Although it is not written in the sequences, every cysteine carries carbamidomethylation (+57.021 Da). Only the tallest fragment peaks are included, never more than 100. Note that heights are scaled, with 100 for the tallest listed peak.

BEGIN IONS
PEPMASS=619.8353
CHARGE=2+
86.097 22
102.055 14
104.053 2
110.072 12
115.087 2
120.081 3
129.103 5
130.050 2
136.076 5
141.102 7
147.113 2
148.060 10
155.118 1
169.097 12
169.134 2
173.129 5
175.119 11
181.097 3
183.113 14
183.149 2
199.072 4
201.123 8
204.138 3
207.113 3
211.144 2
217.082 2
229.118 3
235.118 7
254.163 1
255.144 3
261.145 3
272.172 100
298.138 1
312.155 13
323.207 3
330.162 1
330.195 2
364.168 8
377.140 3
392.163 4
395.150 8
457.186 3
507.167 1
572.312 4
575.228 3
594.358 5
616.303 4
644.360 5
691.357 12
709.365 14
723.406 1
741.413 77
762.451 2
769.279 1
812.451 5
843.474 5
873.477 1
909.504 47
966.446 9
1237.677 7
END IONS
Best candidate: LSEPAPPKGTLE
Confidence: 99%
Modified residues: none
Calculated monoisotopic mass: 1237.6554 Da
Mass error: +0.5 ppm
Cleavages seen: 7 of 11
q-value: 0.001
Organism: Nematostella vectensis
Annotation: 148.060 -> y1, 261.145 -> y2, 644.360 -> y6, 741.413 -> y7, 812.451 -> y8, 909.504 -> y9, 201.123 -> b2, 330.162 -> b3, 130.050 -> y1-H2O, 723.406 -> y7-H2O, 183.113 -> b2-H2O, 312.155 -> b3-H2O, 173.129 -> a2, 141.102 -> internal PA-CO, 169.097 -> internal PA, 199.072 -> internal SE-H2O, 217.082 -> internal SE, 298.138 -> internal EPA, 323.207 -> internal PPK, 594.358 -> internal PPKGTL, 86.097 -> imm(L/I), 102.055 -> imm(E)

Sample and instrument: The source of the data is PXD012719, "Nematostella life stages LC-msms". The sample derives from Nematostella vectensis. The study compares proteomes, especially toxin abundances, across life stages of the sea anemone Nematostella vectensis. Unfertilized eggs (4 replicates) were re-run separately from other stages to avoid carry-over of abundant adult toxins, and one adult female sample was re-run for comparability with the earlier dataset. Digestion was done with trypsin. MS instrument: Q Exactive. Multiply charged fragments may be listed at their singly charged m/z, since the data were charge-deconvoluted.